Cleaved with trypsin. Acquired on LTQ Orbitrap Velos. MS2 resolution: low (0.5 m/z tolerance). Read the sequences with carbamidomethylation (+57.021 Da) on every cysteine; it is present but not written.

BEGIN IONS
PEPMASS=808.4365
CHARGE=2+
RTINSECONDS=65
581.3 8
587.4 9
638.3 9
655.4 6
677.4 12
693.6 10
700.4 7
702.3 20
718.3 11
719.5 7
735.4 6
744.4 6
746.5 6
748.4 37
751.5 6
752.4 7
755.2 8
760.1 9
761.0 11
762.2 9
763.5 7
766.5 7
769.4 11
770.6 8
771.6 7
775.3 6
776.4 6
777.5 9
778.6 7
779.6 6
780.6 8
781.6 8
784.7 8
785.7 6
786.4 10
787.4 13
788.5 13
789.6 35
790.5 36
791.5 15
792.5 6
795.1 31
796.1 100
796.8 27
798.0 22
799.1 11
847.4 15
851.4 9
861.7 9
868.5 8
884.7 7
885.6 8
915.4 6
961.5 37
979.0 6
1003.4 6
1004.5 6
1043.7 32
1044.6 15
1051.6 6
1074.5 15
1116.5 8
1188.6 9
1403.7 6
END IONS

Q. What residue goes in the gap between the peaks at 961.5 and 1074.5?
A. The difference is 113.0, which corresponds to leucine or isoleucine (L/I), residue mass 113.1.

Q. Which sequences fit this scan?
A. IVTNNLNVANTLMAK, near certain

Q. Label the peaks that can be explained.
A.
748.4,y7+
961.5,y9+
702.3,y13++
847.4,y8+
1074.5,y10+
677.4,y6+
769.4,b7+
638.3,b6-NH3+
851.4,b8-NH3+
1188.6,y11+
868.5,b8+
752.4,b7-NH3+
655.4,b6+
1403.7,y13+
751.5,b7-H2O+

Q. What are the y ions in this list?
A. y6, y7, y8, y9, y10, y11 and y13.